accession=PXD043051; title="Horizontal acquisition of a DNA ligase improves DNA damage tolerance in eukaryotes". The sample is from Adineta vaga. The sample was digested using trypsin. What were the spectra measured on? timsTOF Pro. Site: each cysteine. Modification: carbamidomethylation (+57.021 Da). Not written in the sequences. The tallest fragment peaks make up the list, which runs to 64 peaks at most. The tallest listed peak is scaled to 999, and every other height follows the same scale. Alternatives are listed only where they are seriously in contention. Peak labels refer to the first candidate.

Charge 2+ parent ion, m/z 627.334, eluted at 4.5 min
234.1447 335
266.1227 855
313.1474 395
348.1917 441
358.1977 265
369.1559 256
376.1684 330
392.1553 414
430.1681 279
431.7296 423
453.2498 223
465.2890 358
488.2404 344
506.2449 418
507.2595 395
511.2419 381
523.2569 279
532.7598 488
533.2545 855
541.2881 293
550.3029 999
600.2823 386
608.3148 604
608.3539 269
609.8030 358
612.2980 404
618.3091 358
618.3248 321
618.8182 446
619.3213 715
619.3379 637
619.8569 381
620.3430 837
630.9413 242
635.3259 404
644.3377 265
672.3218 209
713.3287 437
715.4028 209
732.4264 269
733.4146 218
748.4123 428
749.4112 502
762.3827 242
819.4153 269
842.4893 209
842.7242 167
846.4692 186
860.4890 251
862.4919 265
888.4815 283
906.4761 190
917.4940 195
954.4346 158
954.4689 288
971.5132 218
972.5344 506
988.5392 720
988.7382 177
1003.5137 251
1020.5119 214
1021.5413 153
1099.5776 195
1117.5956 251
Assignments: 234.1447: y2 | 266.1227: b2 | 348.1917: y3 | 358.1977: y7-NH3++ | 376.1684: b3-H2O | 488.2404: y5-H2O | 618.3091: b5-NH3 | 618.3248: precursor-H2O++ | 618.8182: precursor-NH3++ | 619.3379: y6 | 635.3259: b5 | 715.4028: y7-NH3 | 732.4264: y7 | 748.4123: b6 | 842.4893: y8-H2O | 860.4890: y8 | 888.4815: b8-H2O | 906.4761: b8 | 971.5132: y9-NH3 | 988.5392: y9 | 1003.5137: b9-NH3 | 1020.5119: b9 | 1099.5776: y10-NH3
Suggested sequence: HQQQIIGTNSK (firm)
Molecular formula: C52H88N18O18; Monoisotopic mass: 1252.6524 Da; Share of listed intensity explained: 35%; Bonds covered: 7 of 10; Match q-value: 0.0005; Stretches of unproven order: H1-Q2, G7-T8, S10-K11